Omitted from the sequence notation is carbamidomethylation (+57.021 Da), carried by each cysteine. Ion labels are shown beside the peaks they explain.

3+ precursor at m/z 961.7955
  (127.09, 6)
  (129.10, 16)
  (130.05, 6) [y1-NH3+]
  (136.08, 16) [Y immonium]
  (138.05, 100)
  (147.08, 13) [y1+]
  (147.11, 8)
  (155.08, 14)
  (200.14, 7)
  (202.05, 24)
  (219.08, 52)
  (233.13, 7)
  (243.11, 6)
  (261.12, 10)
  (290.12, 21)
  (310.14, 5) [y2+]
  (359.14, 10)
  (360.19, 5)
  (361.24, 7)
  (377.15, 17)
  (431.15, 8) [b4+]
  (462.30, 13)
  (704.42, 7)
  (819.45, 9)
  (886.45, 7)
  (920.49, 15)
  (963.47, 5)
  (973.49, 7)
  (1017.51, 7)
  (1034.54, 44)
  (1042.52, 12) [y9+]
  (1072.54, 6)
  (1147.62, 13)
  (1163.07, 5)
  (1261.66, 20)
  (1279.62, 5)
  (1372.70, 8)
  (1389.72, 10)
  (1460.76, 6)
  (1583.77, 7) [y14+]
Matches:
- SNNDIVVSPTCLPVCGQPINHISAYQ - 0.60
- anything else - 0.40
Precursor neutral mass: 2882.365 Da

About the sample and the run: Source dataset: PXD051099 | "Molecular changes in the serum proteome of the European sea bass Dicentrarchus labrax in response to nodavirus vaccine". In terms of species, the sample is from Dicentrarchus labrax. Proteolysis was carried out with trypsin. The instrument used was Orbitrap Exploris 480.